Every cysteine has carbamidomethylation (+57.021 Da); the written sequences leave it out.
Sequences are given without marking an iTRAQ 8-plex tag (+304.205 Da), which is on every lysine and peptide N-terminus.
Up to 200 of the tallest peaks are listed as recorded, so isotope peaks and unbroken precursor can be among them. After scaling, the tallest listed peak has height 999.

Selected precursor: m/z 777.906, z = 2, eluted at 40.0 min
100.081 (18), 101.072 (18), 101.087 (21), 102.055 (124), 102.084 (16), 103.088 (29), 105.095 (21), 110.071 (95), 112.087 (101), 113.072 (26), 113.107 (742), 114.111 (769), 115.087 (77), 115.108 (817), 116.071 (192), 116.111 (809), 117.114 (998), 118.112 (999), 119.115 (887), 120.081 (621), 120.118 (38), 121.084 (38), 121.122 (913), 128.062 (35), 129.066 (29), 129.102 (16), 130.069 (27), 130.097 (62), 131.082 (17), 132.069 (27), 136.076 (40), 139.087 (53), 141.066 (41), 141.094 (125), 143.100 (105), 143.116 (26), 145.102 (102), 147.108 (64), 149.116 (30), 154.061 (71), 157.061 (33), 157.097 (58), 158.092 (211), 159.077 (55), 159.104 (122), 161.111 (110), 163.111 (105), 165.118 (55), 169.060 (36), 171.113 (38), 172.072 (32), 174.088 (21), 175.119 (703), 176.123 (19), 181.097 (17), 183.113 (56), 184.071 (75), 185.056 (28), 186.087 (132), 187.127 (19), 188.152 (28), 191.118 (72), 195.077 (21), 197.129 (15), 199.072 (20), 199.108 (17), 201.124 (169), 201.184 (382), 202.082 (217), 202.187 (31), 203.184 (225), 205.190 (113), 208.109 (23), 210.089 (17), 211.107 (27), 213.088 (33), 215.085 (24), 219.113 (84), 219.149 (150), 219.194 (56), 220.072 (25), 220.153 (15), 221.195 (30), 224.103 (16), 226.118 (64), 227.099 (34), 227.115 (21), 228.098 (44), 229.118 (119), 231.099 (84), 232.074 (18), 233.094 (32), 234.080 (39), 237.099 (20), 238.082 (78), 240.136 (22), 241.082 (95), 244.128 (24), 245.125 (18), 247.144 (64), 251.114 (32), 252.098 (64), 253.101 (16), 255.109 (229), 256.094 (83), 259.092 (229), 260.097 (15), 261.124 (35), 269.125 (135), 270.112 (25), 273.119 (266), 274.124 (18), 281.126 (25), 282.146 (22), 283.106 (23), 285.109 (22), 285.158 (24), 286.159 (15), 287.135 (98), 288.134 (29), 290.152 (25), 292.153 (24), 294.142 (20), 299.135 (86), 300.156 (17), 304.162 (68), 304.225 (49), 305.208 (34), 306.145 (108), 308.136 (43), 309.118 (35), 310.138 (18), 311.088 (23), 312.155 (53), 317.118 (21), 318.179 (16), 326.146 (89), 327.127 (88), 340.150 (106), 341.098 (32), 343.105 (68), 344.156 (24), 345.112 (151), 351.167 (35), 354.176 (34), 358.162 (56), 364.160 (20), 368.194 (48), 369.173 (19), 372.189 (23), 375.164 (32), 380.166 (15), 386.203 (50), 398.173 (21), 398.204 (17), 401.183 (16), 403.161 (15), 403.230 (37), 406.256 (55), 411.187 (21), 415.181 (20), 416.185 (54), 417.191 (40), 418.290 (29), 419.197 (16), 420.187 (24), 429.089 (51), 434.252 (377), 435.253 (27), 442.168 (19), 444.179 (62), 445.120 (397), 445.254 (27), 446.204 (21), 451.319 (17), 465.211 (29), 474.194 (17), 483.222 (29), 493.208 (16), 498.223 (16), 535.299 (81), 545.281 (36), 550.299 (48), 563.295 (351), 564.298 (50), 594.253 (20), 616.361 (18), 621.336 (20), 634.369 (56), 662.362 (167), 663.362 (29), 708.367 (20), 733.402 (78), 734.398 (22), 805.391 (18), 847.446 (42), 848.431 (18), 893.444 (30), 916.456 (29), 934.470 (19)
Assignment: EQ(deam)VANSAFVER [99%]
Mods: deamidation on Q2
Chemical formula: C60[13C]7H107N18[15N]O23
Monoisotopic mass: 1553.7992 Da
Explained intensity: 56%
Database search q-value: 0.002
Measured neutral mass: 1553.797 Da
Order not shown by the fragments: none
Ions assigned: 118.112 tag reporter; 117.114 tag reporter; 121.122 tag reporter; 119.115 tag reporter; 115.108 tag reporter; 116.111 tag reporter; 114.111 tag reporter; 113.107 tag reporter; 175.119 y1; 434.252 b1; 563.295 b2; 273.119 internal ANS; 255.109 internal ANS-H2O; 158.092 y1-NH3; 662.362 b3; 102.055 immonium E; 306.145 internal SAF; 112.087 immonium R-NH3; 287.135 y2-NH3; 535.299 a2; 733.402 b4; 304.162 y2; 634.369 a3; 406.256 a1; 386.203 y3-NH3; 564.298 b2 13C; 550.299 y4; 847.446 b5; 120.118 tag reporter; 403.230 y3; 545.281 b2-H2O; 305.208 cleaved tag; 893.444 y8; 288.134 internal SAF-H2O; 916.456 b6-H2O; 663.362 b3 13C; 435.253 b1 13C; 344.156 internal ANSA; 420.187 internal NSAF; 285.158 internal VAN; 372.189 internal VANS; 734.398 b4 13C; 708.367 y6; 621.336 y5; 934.470 b6; 176.123 y1 13C; 805.391 y7-NH3; 274.124 internal ANS 13C; 300.156 internal Q(deam)VA; 318.179 internal AFV

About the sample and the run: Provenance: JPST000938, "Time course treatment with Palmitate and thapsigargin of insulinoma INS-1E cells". Origin (species): Rattus rattus. Sample conditions: material: INS-1E insulinoma cells; strain: INS-1E. Cleavage enzyme: trypsin. Fragment spectra were generated by HCD and measured on LTQ Orbitrap Velos.